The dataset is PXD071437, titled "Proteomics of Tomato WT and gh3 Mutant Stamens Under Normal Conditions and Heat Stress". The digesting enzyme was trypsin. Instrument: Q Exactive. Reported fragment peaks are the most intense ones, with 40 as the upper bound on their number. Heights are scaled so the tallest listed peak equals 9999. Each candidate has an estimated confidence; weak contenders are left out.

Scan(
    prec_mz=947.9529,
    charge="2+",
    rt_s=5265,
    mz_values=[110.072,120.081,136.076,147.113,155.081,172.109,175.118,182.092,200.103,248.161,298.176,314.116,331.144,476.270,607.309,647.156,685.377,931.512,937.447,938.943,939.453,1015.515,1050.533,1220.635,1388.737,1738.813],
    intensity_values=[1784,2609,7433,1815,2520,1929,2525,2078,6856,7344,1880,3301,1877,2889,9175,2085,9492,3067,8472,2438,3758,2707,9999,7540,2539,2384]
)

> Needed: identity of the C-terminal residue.
Lysine, written K.

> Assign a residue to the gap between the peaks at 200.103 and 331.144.
The distance between the peaks is 131.041, which fits the residue mass of methionine (M), 131.040.

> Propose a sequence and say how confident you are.
QAMENTGILC[Carbamidomethyl]AVMLDTK, very high

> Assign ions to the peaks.
1050.533: y(9), 607.309: y(5), 937.447: y(8), 1220.635: y(11), 248.161: y(2), 200.103: b(2), 939.453: precursor-NH3^2, 314.116: b(3)-NH3, 476.270: y(4), 938.943: precursor-H2O^2, 182.092: b(2)-H2O, 172.109: a(2), 331.144: b(3), 147.113: y(1)

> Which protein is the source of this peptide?
Pyruvate kinase (LOC101265671, A0A3Q7EDU1), residues 100 to 116.